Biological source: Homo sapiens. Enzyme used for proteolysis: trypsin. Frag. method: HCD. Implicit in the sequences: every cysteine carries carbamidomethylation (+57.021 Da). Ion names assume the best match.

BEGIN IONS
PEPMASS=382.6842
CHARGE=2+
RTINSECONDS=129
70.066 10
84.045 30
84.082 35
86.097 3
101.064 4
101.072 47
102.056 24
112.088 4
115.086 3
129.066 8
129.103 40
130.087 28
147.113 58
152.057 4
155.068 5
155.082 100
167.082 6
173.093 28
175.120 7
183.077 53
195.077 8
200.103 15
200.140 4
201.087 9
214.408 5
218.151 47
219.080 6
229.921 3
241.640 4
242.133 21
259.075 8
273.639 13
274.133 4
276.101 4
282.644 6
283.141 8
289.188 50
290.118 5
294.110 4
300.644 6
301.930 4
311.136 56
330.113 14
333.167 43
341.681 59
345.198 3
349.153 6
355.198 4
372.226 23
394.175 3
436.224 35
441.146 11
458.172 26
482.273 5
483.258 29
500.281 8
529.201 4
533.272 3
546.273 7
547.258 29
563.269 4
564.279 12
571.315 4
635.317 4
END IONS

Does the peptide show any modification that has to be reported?
Yes. Modification(s): oxidation on M4.

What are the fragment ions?
y1 at 147.113 | b3-H2O at 311.136 | b2-H2O at 183.077 | y3 at 289.188 | immonium Q at 101.072 | y2 at 218.151 | y1-H2O at 129.103 | y4 at 436.224 | immonium K-NH3 at 84.082 | immonium E-H2O at 84.045 | y5-NH3 at 547.258 | y1-NH3 at 130.087 | a2 at 173.093 | b4-H2O at 458.172 | a1 at 102.056 | y4-CH4SO at 372.226 | AQ internal at 200.103 | y5 at 564.279 | b2 at 201.087 | y5-CH4SO at 500.281 | y5^2 at 282.644 | M[Oxidation]A internal at 219.080 | M[Oxidation]AA internal at 290.118 | QM[Oxidation] internal at 276.101 | y5-NH3^2 at 274.133 | y6 at 635.317 | y2-H2O at 200.140

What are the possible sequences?
* EAQM[Oxidation]AAK 99%